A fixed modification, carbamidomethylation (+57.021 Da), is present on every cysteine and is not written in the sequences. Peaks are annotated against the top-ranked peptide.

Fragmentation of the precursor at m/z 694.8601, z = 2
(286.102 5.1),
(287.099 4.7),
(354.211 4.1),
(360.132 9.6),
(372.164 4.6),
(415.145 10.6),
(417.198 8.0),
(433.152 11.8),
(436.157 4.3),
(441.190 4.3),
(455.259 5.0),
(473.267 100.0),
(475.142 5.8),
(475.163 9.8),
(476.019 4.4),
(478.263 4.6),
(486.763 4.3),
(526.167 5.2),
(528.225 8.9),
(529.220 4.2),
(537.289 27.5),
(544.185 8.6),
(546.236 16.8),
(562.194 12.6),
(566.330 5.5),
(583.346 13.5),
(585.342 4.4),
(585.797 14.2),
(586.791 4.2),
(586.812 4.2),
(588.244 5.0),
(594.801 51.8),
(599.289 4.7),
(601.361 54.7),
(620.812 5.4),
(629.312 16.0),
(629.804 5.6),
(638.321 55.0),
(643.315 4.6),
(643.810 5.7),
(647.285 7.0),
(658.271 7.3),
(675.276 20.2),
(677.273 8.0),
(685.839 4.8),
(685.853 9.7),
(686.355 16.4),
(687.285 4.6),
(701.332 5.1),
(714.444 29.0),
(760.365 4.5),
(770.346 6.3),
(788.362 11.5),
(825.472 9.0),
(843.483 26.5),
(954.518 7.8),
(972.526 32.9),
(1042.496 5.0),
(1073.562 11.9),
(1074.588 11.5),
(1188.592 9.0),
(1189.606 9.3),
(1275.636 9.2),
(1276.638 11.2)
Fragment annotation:
473.267: y4
601.361: y5
714.444: y6
843.483: y7
972.526: y8
486.763: y8 2+
1073.562: y9
537.289: y9 2+
1188.592: y10
594.801: y10 2+
1275.636: y11
638.321: y11 2+
417.198: b4
546.236: b5
675.276: b6
788.362: b7
455.259: y4-H2O
583.346: y5-H2O
825.472: y7-H2O
954.518: y8-H2O
478.263: y8-NH3 2+
585.797: y10-H2O 2+
629.312: y11-H2O 2+
629.804: y11-NH3 2+
528.225: b5-H2O
770.346: b7-H2O
647.285: a6
760.365: a7
685.853: p-H2O 2+
686.355: p-NH3 2+
354.211: int KPQ
433.152: int SDTE
475.163: int DTEE
1276.638: y11 M+1
Matches:
  ISDTEEIKPQTK | 0.50
  LSDTEEIKPQTK | 0.50
Neutral mass: 1387.706 Da

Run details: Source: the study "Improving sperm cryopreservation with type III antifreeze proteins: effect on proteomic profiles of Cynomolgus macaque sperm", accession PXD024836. Experimental condition: organism: Macaca fascicularis; material: sperm. The sample was digested using trypsin. Instrument = timsTOF Pro.